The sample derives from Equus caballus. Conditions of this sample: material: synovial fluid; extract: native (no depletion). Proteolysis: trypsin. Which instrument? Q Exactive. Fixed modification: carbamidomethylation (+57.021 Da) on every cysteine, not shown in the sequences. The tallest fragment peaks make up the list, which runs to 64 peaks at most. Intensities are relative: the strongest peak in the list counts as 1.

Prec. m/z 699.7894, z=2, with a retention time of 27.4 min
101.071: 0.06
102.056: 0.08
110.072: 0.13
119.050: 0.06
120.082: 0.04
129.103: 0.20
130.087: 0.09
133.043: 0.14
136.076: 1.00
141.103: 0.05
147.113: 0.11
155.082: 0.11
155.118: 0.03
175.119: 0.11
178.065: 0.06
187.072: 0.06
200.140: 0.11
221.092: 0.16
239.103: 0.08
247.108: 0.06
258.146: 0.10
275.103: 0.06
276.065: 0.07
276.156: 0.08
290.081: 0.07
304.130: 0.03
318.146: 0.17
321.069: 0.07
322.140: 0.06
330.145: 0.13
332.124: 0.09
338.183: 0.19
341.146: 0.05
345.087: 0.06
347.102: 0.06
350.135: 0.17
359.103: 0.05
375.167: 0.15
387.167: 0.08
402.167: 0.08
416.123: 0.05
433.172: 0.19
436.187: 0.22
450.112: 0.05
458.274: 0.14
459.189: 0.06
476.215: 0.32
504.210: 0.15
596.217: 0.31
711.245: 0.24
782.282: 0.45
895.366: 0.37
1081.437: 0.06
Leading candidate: AT[Dehydrated]YGELADCCEK
Confidence: 85%
Close rivals: other (15%)
Modifications: dehydration on T2; Calculated mass: 1397.5592 Da; Precursor error: +3.6 ppm; Share of listed intensity explained: 76%; Bonds covered: 10 of 11; Protein's organism: Equus caballus; Observed mass: 1397.564 Da
Peaks accounted for: {"Imm-E": 102.056, "y1-H2O": 129.103, "y1-NH3": 130.087, "Imm-C(cam)": 133.043, "Imm-Y": 136.076, "y1": 147.113, "b2": 155.082, "GE internal": 187.072, "YG internal": 221.092, "T[Dehydrated]Y internal": 247.108, "y2-H2O": 258.146, "DC internal": 276.065, "y2": 276.156, "CE internal": 290.081, "T[Dehydrated]YG internal": 304.130, "b3": 318.146, "CC internal": 321.069, "YGE-H2O internal": 332.124, "ADC internal": 347.102, "YGE internal": 350.135, "b4": 375.167, "T[Dehydrated]YGE internal": 433.172, "y3": 436.187, "CCE internal": 450.112, "a5": 476.215, "b5": 504.210, "y4": 596.217, "y5": 711.245, "y6": 782.282, "y7": 895.366, "y9": 1081.437}